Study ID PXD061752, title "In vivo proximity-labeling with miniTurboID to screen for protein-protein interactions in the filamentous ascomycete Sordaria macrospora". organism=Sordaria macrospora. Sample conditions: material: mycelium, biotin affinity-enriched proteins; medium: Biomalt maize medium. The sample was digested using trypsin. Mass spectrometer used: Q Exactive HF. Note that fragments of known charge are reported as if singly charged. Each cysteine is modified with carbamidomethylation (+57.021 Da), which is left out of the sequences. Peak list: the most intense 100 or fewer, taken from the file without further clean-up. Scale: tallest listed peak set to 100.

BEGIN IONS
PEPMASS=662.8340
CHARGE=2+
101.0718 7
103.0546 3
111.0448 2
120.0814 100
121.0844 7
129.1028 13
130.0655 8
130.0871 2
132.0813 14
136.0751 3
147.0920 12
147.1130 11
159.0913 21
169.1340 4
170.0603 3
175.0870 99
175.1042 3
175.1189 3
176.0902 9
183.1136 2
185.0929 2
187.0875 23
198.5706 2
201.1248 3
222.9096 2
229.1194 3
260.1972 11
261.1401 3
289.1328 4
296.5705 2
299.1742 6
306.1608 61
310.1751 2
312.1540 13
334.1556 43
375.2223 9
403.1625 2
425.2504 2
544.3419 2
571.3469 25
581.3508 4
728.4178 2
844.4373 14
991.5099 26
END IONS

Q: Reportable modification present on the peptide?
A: No, none.

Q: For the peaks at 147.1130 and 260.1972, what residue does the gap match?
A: Gap: 113.0842 | Match: leucine or isoleucine (L/I) | Residue mass: 113.0841

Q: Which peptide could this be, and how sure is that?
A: FWFGSEPVDLK - 99%

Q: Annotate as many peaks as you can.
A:
ion	m/z
immonium F	120.0814
immonium F 13C	121.0844
y1-H2O	129.1028
y1-NH3	130.0871
y1	147.1130
immonium W	159.0913
int. DL-CO	201.1248
int. DL	229.1194
y2	260.1972
a2	306.1608
int. PVD	312.1540
b2	334.1556
y3	375.2223
y5	571.3469
y8	844.4373
y9	991.5099